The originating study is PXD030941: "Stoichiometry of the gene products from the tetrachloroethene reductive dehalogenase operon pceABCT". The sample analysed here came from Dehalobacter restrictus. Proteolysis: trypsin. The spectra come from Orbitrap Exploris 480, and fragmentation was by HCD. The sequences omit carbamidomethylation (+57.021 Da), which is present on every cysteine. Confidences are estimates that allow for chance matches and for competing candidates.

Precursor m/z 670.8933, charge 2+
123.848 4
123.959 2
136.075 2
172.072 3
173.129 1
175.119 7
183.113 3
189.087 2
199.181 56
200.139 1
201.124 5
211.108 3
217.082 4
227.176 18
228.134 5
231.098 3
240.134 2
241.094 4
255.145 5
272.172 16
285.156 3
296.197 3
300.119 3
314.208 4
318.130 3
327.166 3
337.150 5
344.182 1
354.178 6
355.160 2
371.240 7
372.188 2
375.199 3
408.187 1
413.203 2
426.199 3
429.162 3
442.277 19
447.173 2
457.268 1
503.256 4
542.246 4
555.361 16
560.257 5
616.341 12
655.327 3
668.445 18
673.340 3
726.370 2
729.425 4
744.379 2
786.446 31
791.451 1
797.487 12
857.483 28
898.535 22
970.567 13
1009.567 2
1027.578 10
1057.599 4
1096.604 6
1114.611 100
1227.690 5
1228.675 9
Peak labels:
175.119 → y1
272.172 → y2
371.240 → y3
442.277 → y4
555.361 → y5
668.445 → y6
797.487 → y7
898.535 → y8
1027.578 → y9
1114.611 → y10
1227.690 → y11
227.176 → b2
314.208 → b3
673.340 → b6
255.145 → y2-17
1009.567 → y9-18
1096.604 → y10-18
296.197 → b3-18
655.327 → b6-18
199.181 → a2
173.129 → IS-28 internal
183.113 → IS-18 internal
189.087 → SE-28 internal
201.124 → IS internal
217.082 → SE internal
231.098 → ET internal
300.119 → SET-18 internal
318.130 → SET internal
344.182 → TEL internal
447.173 → SETE internal
457.268 → TELI internal
Ranking:
#1 IISETELIAVPR 99%
Modifications: none
Calculated monoisotopic mass: 1339.7711 Da
Precursor mass error: +0.7 ppm
Explained intensity: 67%
Cleavages seen: 11 of 11
From protein: Precorrin-2 C(20)-methyltransferase (cobI, A0A857DKG3)
Residues: 25-36
Likely also present: INGSLAGILQAER, 2+, precursor 671.38. Ions: b2 228.134, b3 285.156, b4 372.188, y3 375.199, y4 503.256, y5 616.341, y6 729.425, y7 786.446, y8 857.483, y9 970.567, y10 1057.599